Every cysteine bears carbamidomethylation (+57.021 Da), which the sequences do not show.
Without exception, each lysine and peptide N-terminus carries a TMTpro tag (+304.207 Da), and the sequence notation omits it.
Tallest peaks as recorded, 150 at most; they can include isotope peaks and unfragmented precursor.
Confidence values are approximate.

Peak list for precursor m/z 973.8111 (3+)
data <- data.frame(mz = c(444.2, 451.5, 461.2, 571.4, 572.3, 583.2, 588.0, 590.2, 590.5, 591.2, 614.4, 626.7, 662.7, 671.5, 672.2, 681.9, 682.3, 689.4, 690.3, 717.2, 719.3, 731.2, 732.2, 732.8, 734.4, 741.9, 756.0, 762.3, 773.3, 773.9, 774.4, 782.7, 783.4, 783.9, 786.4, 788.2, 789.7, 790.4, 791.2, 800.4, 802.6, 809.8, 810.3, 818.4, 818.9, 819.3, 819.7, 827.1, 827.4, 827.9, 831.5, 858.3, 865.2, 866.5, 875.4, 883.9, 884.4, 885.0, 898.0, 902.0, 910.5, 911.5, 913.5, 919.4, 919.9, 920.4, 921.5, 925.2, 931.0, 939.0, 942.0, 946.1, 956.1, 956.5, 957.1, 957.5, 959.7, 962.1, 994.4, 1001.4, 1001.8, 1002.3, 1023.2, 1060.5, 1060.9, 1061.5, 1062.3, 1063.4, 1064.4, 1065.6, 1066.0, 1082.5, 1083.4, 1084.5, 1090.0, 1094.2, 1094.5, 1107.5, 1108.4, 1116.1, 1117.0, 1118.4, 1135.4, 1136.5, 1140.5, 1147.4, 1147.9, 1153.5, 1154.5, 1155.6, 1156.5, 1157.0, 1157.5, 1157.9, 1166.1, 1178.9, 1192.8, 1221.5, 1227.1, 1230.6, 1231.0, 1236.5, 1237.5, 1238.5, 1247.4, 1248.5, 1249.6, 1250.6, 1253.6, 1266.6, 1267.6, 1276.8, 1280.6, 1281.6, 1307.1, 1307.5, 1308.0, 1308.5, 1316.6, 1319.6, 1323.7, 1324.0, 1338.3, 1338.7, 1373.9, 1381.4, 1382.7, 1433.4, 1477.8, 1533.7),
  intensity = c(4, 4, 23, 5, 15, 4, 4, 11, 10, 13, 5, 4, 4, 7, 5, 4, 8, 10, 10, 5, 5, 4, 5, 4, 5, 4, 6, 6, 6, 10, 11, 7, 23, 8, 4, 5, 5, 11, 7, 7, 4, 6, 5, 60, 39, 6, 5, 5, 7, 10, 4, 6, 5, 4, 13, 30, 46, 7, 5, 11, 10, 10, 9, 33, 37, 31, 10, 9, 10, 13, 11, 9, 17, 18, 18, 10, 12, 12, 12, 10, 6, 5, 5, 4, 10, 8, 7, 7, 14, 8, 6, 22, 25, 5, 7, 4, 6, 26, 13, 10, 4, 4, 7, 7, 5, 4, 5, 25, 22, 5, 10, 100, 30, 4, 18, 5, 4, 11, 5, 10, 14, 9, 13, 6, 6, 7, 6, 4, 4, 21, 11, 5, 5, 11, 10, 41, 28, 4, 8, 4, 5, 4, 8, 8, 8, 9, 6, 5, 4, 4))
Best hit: ECTDALLESGTTAIAYETVETANR
P(correct): 0.90
Alternative assignments: none close
Chemical formula: C116[13C]7H200N30[15N]2O47S
Monoisotopic mass: 2918.4140 Da
Error: -0.9 ppm
Intensity explained: 35%
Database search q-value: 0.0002
Source protein: Alanine dehydrogenase (KY5_1673c, A0A291Q4N1)
Residues: 102-125
Protein's organism: Streptomyces formicae
Measured neutral mass: 2918.411 Da
Identified fragments:
y4+: 461.2
y5+: 590.2
y6+: 689.4
y7+: 790.4
y8+: 919.4
y9+: 1082.5
y10+: 1153.5
y11+: 1266.6
b4+: 810.3
b6+: 994.4
b8+: 1236.5
b9+: 1323.7
b13++: 827.9
b14++: 884.4
b15++: 919.9
b16++: 1001.4
b18++: 1116.1
b20++: 1230.6
y4-NH3+: 444.2
y5-H2O+: 572.3
y9-H2O+: 1064.4
y10-NH3+: 1136.5
b13-H2O++: 818.4
b15-H2O++: 910.5
b19-H2O++: 1157.0
b22-H2O++: 1307.1
y7+ isotope: 791.2
y10+ isotope: 1154.5
y11+ isotope: 1267.6

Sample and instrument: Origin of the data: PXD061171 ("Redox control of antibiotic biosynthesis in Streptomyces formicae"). Species sampled: Streptomyces formicae. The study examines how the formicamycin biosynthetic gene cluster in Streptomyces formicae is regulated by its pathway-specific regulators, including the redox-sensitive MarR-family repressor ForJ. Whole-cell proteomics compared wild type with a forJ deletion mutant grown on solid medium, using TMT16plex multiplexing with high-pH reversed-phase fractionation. Conditions of this sample: material: whole-cell biomass; medium: SFM agar; time: 5 days growth. Cleaved with trypsin. Instrument used: Orbitrap Eclipse. Fragmentation used: CID. MS2 resolution: low (0.5 m/z tolerance).